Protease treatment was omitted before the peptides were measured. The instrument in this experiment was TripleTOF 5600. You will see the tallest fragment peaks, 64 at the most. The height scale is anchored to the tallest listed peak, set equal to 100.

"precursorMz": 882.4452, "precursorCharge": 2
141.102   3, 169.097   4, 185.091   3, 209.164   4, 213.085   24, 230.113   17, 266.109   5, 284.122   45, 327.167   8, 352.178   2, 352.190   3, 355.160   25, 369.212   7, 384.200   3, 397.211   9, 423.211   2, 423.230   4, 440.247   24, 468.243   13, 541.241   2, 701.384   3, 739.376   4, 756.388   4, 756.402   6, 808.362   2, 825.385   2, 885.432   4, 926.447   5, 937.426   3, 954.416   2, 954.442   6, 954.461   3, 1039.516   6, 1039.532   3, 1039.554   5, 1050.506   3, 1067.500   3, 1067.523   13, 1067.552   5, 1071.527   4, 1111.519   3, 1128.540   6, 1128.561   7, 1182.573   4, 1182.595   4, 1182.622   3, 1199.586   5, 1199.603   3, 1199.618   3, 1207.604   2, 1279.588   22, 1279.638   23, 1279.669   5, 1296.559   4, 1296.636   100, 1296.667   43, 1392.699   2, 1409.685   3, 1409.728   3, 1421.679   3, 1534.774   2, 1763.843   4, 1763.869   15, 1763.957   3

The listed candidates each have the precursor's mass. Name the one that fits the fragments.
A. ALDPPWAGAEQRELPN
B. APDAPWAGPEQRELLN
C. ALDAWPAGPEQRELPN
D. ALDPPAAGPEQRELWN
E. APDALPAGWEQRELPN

APDALPAGWEQRELPN, choice E. b and y ions matched in the spectrum: 6 for A, 4 for B, 7 for C, 4 for D and 14 for E.

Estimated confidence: high
Fragment matches:
a2 141.102
b2 169.097
y2-NH3 213.085
y2 230.113
b3-H2O 266.109
b3 284.122
a4 327.167
b4 355.160
int(PDAL) 397.211
a5 440.247
b5 468.243
int(PAGWE) 541.241
y6-NH3 739.376
y6 756.402
y7 885.432
y8 1071.527
y9-NH3 1111.519
y9 1128.540
y10-NH3 1182.573
y10 1199.586
y11-NH3 1279.588
y11 1296.636
y12-NH3 1392.699
y12 1409.728
b13 1421.679
b14 1534.774
precursor 1763.869